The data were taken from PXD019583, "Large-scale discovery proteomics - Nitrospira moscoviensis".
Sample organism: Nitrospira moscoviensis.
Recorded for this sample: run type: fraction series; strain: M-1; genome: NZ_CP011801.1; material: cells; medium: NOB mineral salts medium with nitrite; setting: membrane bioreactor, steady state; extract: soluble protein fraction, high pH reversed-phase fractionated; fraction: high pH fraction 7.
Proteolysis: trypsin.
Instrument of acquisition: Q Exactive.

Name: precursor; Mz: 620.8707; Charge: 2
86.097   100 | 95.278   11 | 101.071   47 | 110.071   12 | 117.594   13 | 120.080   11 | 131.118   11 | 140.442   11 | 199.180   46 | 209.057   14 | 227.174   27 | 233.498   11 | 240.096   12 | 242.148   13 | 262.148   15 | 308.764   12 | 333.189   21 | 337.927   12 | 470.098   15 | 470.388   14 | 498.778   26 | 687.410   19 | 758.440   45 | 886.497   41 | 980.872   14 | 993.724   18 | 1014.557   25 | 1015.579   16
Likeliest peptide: ILQQAQLLASR
Confidence: 99%
Also possible: none found
Mods: none
Molecular formula: C54H97N17O16
Explained intensity: 67%
Protein match: Tetratricopeptide repeat protein (NITMOv2_1861, A0A0K2GBD6)
Location: 8-18
Order taken from the database: Q6-L8, S10-R11
Ions assigned: 86.097 is imm(L/I) | 101.071 is imm(Q) | 199.180 is a2+ | 227.174 is b2+ | 242.148 is LQ internal | 262.148 is y2+ | 333.189 is y3+ | 498.778 is y9-H2O++ | 687.410 is y6+ | 758.440 is y7+ | 886.497 is y8+ | 1014.557 is y9+